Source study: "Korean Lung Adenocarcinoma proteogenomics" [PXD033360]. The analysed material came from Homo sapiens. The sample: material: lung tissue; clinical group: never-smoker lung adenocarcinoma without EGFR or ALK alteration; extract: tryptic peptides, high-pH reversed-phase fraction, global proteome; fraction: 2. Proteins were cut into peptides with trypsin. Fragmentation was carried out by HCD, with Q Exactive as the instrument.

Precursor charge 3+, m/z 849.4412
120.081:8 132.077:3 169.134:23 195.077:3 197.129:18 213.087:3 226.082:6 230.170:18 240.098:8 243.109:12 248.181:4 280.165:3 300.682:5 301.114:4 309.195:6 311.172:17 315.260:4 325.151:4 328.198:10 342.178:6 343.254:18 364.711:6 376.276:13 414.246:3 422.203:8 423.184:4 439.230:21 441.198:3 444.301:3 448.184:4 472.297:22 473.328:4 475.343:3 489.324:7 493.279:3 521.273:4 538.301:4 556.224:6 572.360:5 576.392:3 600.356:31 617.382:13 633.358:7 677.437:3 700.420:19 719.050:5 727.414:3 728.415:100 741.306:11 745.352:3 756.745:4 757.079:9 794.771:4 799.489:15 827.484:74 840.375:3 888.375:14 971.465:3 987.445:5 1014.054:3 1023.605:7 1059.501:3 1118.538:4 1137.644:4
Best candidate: [TMT6plex]-LEQQVPVNQVFGQDEM[Oxidation]IDVI, probability 90%
Formula: C109[13C]4H181N26[15N]O37S | Calculated monoisotopic mass: 2545.2937 Da | Explained intensity: 68% | Bonds covered: 7 of 19 | Neutral mass: 2545.302 Da | Termini: one end was not made by the enzyme | Residues whose order the peaks leave open: P6-V7, Q9-I20
Ion assignments:
* 120.081 = imm F
* 169.134 = int VP-CO
* 197.129 = int VP
* 230.170 = tag ion
* 243.109 = int NQ
* 301.114 = int GQD
* 311.172 = int PVN
* 315.260 = a1
* 342.178 = int VNQ
* 343.254 = b1
* 439.230 = int PVNQ
* 444.301 = a2
* 448.184 = int FGQD
* 472.297 = b2
* 538.301 = int PVNQV
* 572.360 = a3
* 600.356 = b3
* 700.420 = a4
* 728.415 = b4
* 799.489 = a5
* 827.484 = b5
* 971.465 = y9-CH4SO
* 1023.605 = b7
* 1118.538 = y10-CH4SO
* 1137.644 = b8